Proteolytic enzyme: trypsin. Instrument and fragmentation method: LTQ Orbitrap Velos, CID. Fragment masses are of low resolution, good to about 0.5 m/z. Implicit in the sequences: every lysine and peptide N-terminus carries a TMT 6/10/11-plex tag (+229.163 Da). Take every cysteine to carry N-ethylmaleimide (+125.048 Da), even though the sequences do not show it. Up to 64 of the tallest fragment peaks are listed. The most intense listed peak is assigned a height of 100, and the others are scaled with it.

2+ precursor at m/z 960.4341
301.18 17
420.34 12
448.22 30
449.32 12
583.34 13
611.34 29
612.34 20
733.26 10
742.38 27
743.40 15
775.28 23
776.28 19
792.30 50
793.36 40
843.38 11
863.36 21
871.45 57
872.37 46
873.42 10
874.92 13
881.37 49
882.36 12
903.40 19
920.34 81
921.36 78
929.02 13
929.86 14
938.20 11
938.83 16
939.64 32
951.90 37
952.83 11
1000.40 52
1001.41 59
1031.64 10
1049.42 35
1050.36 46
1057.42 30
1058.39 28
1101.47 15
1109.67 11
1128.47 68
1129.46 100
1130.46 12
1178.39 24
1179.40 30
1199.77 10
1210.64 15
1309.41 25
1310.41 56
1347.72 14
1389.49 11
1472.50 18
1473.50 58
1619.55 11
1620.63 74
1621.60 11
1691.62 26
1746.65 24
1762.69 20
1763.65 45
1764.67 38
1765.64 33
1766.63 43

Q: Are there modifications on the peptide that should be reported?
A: No modification to report.

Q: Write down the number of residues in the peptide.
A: A total of 13 residues.

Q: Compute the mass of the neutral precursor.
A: The calculation (m/z − 1.00728) × 2 returns 1918.854 Da.

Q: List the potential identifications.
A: {"AFYMEEGAPYCER": "secure, 99%"}

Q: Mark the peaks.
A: b1 at 301.18; a2 at 420.34; b2 at 448.22; b2+i at 449.32; a3 at 583.34; b3 at 611.34; b4 at 742.38; b4+i at 743.40; y5-NH3 at 775.28; y5 at 792.30; a5 at 843.38; y6 at 863.36; b5 at 871.45; y7-NH3 at 903.40; y7 at 920.34; b6 at 1000.40; y8 at 1049.42; b7 at 1057.42; b8 at 1128.47; y9 at 1178.39; y10 at 1309.41; y11 at 1472.50; y12 at 1619.55